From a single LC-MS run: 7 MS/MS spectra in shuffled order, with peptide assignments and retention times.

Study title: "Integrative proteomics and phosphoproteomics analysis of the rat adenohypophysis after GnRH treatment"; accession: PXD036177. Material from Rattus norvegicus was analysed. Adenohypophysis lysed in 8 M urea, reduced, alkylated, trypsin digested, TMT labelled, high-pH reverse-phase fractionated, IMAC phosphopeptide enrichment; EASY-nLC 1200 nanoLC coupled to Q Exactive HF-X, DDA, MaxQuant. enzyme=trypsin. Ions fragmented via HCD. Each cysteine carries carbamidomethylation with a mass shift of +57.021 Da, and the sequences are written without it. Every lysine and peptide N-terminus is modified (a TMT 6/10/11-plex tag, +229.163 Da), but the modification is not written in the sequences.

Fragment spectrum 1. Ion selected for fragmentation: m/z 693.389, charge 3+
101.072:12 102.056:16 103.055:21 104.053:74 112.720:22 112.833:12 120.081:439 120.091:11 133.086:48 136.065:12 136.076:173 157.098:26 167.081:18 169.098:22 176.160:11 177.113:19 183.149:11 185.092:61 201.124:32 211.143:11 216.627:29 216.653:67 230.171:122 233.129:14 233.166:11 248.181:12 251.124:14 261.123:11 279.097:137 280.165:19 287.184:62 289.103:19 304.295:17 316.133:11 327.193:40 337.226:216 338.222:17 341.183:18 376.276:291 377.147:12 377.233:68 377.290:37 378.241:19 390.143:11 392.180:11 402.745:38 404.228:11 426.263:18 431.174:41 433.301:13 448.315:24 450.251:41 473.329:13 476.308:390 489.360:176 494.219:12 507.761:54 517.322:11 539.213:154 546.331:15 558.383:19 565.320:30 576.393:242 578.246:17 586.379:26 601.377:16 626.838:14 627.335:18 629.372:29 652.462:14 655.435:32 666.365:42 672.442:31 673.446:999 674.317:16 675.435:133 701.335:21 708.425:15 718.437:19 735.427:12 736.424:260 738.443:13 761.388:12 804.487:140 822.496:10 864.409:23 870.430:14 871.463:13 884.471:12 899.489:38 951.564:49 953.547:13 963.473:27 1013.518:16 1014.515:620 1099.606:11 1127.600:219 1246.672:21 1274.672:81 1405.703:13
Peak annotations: 376.276 y_1; 489.360 y_2; 576.393 y_3; 673.446 y_4; 337.226 y_4++; 804.487 y_5; 402.745 y_5++; 951.564 y_6; 476.308 b_2; 736.424 b_4; 899.489 b_5; 1014.515 b_6; 1127.600 b_7; 1274.672 b_8; 1405.703 b_9; 558.383 y_3-H2O; 655.435 y_4-H2O; 448.315 a_2; 708.425 a_4; 1099.606 a_7; 1246.672 a_8; 157.098 int PS-CO; 167.081 int PS-H2O; 185.092 int PS; 201.124 int SL; 233.129 int PY-CO; 261.123 int PY; 279.097 int YD; 316.133 int MPS; 392.180 int YDL; 539.213 int PYYD; 104.053 imm. M; 120.081 imm. F; 136.076 imm. Y; 230.171 whole tag
First choice: FVPYYDLFMPSLK (prob. 99%)
Retention time: 56.5 min

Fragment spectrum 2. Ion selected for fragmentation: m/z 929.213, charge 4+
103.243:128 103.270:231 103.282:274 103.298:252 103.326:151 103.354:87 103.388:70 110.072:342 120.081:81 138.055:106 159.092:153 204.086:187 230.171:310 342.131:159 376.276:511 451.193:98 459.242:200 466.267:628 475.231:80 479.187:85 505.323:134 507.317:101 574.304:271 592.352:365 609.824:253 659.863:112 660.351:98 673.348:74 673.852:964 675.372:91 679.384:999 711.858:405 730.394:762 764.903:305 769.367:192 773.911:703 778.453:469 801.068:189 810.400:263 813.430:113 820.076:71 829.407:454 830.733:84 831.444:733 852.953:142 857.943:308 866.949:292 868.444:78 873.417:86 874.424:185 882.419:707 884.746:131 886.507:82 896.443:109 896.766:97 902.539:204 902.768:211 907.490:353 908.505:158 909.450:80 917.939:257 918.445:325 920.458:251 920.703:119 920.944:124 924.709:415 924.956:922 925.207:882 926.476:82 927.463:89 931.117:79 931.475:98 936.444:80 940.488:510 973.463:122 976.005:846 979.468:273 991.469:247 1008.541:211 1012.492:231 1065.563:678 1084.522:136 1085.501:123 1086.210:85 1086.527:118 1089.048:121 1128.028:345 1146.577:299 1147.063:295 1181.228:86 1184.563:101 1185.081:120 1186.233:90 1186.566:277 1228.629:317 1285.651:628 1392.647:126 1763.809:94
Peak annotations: 376.276 y_1; 505.323 y_2; 592.352 y_3; 679.384 y_4; 778.453 y_5; 907.490 y_6; 1008.541 y_7; 1065.563 y_8; 1228.629 y_9; 1285.651 y_10; 711.858 y_11++; 769.367 y_12++; 882.419 y_14++; 917.939 y_15++; 991.469 y_16++; 1084.522 y_17++; 1128.028 y_18++; 1184.563 y_19++; 459.242 b_2; 466.267 b_4++; 574.304 b_6++; 609.824 b_7++; 673.852 b_8++; 730.394 b_9++; 773.911 b_10++; 866.949 b_11++; 940.488 b_12++; 976.005 b_13++; 1089.048 b_15++; 810.400 b_17+++; 829.407 b_18+++; 902.768 b_20+++; 936.444 b_21+++; 979.468 b_22+++; 1012.492 b_23+++; 873.417 y_14-H2O++; 764.903 b_10-H2O++; 857.943 b_11-H2O++; 931.475 b_12-H2O++; 924.709 precursor-H2O++++; 924.956 precursor-NH3++++; 342.131 int PED; 479.187 int PEDH; 110.072 imm. H; 120.081 imm. F; 159.092 imm. W; 230.171 whole tag; 918.445 y_15++ M+1; 925.207 precursor-NH3++++ M+1
First choice: NDKDSEAQISWFAPEDHGYGTEVSSEK (prob. 99%)
Retention time: 42.0 min

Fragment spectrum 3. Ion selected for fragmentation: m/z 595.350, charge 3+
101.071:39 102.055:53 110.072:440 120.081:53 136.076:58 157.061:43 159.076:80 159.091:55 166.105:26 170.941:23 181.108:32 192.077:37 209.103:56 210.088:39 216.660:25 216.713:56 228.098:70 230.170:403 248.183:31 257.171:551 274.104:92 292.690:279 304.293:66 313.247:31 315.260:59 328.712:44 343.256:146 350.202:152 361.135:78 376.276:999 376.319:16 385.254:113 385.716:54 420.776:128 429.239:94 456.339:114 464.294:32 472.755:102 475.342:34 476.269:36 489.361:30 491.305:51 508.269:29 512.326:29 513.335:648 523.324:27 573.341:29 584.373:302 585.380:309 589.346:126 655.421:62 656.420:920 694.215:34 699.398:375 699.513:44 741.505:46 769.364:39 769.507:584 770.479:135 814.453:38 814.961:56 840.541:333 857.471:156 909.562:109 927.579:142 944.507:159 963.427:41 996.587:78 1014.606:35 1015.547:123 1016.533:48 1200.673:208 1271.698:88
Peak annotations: 376.276 y_1; 513.335 y_2; 257.171 y_2++; 584.373 y_3; 292.690 y_3++; 699.398 y_4; 350.202 y_4++; 857.471 y_6; 429.239 y_6++; 944.507 y_7; 472.755 y_7++; 1015.547 y_8; 508.269 y_8++; 343.256 b_1; 456.339 b_2; 585.380 b_3; 656.420 b_4; 769.507 b_5; 840.541 b_6; 927.579 b_7; 1014.606 b_8; 1200.673 b_10; 1271.698 b_11; 909.562 b_7-H2O; 996.587 b_8-H2O; 315.260 a_1; 741.505 a_5; 589.346 precursor-H2O+++; 159.076 int AS; 181.108 int AH-CO; 209.103 int AH; 274.104 int SAD; 361.135 int SSAD; 102.055 imm. E; 110.072 imm. H; 230.170 whole tag
First choice: ILEALASSADAHK (prob. 99%)
Retention time: 46.4 min

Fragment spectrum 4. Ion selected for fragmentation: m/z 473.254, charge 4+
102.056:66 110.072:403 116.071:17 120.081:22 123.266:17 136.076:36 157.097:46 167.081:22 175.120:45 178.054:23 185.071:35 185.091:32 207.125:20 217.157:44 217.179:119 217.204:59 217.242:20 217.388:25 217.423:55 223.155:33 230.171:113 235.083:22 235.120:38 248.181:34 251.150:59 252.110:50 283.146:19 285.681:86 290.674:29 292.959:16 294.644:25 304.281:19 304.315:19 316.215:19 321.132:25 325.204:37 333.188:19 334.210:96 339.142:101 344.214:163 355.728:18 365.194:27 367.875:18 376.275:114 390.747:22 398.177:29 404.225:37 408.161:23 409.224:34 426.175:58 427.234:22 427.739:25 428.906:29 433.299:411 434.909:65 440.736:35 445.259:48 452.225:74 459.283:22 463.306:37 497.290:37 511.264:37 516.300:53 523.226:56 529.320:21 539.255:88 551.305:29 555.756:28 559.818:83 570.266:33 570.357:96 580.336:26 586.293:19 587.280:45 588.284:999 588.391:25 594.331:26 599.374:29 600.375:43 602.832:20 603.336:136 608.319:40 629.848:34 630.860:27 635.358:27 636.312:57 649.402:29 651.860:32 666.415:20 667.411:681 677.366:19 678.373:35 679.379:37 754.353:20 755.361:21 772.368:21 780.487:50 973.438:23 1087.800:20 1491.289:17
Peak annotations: 376.275 y_1; 433.299 y_2; 570.357 y_3; 285.681 y_3++; 667.411 y_4; 334.210 y_4++; 780.487 y_5; 390.747 y_5++; 459.283 y_6++; 516.300 y_7++; 559.818 y_8++; 603.336 y_9++; 651.860 y_10++; 434.909 y_10+++; 344.214 b_1; 588.284 b_3; 772.368 b_5; 973.438 b_7; 555.756 b_8++; 649.402 y_4-H2O; 551.305 y_8-NH3++; 594.331 y_9-H2O++; 570.266 b_3-H2O; 754.353 b_5-H2O; 316.215 a_1; 445.259 a_2; 157.097 int PS-CO; 167.081 int PS-H2O; 185.091 int PS; 207.125 int PH-CO; 223.155 int HL-CO; 235.120 int PH; 251.150 int HL; 252.110 int NH; 321.132 int SNH-H2O; 339.142 int SNH; 365.194 int NHL; 426.175 int SSNH; 452.225 int SNHL; 523.226 int PSSNH; 636.312 int PSSNHL; 102.056 imm. E; 110.072 imm. H; 230.171 whole tag
First choice: NEDPSSNHLPHGK (prob. 99%)
Retention time: 15.1 min

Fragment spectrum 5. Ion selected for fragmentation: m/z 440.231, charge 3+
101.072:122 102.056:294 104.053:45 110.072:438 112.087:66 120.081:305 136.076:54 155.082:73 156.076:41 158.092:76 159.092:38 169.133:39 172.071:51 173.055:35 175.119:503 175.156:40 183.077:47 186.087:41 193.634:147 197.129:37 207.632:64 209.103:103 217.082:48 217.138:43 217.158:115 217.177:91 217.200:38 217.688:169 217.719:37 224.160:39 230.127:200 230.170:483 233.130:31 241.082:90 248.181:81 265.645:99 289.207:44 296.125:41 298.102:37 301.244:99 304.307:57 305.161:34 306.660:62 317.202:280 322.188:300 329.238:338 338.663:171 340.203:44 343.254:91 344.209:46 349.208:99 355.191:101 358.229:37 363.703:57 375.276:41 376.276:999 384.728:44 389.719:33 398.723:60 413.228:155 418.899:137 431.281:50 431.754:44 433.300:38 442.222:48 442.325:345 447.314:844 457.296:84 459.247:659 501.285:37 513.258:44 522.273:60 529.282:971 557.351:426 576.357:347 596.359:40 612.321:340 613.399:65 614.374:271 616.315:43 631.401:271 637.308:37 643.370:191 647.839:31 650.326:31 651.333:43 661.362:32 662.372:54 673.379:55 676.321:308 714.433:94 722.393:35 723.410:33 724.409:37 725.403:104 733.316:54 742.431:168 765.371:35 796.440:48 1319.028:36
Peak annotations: 175.119 y_1; 322.188 y_2; 459.247 y_3; 230.127 y_3++; 265.645 y_4++; 643.370 y_5; 317.202 b_1; 529.282 b_3; 676.321 b_4; 158.092 y_1-NH3; 305.161 y_2-NH3; 442.222 y_3-NH3; 513.258 y_4-NH3; 612.321 b_4-CH4SO; 725.403 b_5-CH4SO; 796.440 b_6-CH4SO; 289.207 a_1; 501.285 a_3; 418.899 precursor-CH4SO+++; 104.053 imm. M; 110.072 imm. H; 112.087 imm. R-NH3; 120.081 imm. F; 230.170 whole tag
First choice: SPDM[+15.9949]LAHFR (prob. 99%)
Retention time: 25.4 min

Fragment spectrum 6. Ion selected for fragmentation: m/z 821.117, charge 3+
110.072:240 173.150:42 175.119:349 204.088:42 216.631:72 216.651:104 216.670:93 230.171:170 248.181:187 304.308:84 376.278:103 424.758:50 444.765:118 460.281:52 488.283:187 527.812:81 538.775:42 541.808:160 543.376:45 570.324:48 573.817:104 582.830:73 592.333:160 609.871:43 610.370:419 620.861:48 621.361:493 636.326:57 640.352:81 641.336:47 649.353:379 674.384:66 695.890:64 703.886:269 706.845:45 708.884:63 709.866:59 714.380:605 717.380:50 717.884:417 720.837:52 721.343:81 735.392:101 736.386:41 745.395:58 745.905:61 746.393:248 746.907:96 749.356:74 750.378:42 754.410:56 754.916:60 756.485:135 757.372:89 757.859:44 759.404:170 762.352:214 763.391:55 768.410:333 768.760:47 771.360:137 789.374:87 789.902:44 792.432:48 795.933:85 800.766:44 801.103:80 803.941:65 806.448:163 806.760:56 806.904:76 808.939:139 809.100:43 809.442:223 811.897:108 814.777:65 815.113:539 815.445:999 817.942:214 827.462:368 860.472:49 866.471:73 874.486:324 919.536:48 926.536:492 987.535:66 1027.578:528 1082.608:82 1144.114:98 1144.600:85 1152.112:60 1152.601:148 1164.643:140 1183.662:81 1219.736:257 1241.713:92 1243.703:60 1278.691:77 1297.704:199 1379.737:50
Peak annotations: 175.119 y_1; 488.283 y_4; 714.380 y_6; 827.462 y_7; 926.536 y_8; 1027.578 y_9; 1164.643 y_10; 582.830 y_10++; 1278.691 y_11; 1379.737 y_12; 424.758 b_3++; 919.536 b_4; 460.281 b_4++; 1082.608 b_5; 541.808 b_5++; 1183.662 b_6; 592.333 b_6++; 1297.704 b_7; 649.353 b_7++; 717.884 b_8++; 768.410 b_9++; 817.942 b_10++; 874.486 b_11++; 987.535 b_13++; 1144.114 b_16++; 573.817 y_10-H2O++; 763.391 y_13-NH3++; 640.352 b_7-H2O++; 708.884 b_8-H2O++; 759.404 b_9-H2O++; 808.939 b_10-H2O++; 815.113 precursor-H2O+++; 815.445 precursor-NH3+++; 110.072 imm. H; 230.171 whole tag; 809.442 b_10-H2O++ M+1
First choice: KTCAYTNHTVLPEALER (prob. 99%)
Retention time: 30.0 min

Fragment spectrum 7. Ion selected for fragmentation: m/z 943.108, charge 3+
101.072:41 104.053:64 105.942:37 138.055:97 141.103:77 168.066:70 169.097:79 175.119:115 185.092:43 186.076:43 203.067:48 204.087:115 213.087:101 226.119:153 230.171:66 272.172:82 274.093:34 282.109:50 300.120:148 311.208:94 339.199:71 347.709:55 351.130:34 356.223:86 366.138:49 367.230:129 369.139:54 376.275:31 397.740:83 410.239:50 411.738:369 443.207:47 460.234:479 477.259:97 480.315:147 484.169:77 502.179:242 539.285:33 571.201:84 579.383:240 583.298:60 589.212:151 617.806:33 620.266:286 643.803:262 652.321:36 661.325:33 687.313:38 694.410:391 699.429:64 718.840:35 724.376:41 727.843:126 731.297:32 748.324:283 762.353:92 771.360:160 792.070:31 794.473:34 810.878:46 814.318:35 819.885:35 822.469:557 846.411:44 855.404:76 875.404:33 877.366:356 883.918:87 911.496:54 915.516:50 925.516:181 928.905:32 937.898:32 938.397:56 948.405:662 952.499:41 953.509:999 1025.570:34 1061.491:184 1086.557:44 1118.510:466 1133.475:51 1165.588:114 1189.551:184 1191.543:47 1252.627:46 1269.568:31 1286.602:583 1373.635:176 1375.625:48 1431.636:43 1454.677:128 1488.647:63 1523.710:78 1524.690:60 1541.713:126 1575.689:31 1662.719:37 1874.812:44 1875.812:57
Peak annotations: 175.119 y_1; 460.234 y_4; 620.266 y_5; 748.324 y_6; 877.366 y_7; 948.405 y_8; 1061.491 y_9; 1118.510 y_10; 1189.551 y_11; 1286.602 y_12; 643.803 y_12++; 1373.635 y_13; 1488.647 y_14; 1575.689 y_15; 1662.719 y_16; 1874.812 y_18; 937.898 y_18++; 367.230 b_1; 480.315 b_2; 579.383 b_3; 694.410 b_4; 347.709 b_4++; 822.469 b_5; 411.738 b_5++; 953.509 b_6; 477.259 b_6++; 1165.588 b_8; 583.298 b_8++; 1252.627 b_9; 1454.677 b_11; 727.843 b_11++; 1541.713 b_12; 771.360 b_12++; 819.885 b_13++; 855.404 b_14++; 883.918 b_15++; 443.207 y_4-NH3; 731.297 y_6-NH3; 1269.568 y_12-NH3; 928.905 y_18-H2O++; 617.806 b_9-H2O++; 661.325 b_10-H2O++; 718.840 b_11-H2O++; 1523.710 b_12-H2O; 1524.690 b_12-NH3; 762.353 b_12-H2O++; 810.878 b_13-H2O++; 875.404 b_15-NH3++; 794.473 a_5; 925.516 a_6; 141.103 int PA-CO; 169.097 int PA; 185.092 int SP; 203.067 int DS; 213.087 int PD; 226.119 int PAG; 282.109 int PDS-H2O; 300.120 int PDS; 410.239 int PAGLA; 502.179 int PDSSD; 539.285 int PAGLAE; 589.212 int PDSSDS; 101.072 imm. Q; 104.053 imm. M; 230.171 whole tag; 938.397 y_18++ M+1; 1875.812 y_18 M+1
First choice: HLVDQMPDSSDSPAGLAEQCPGMR (prob. 99%)
Retention time: 35.7 min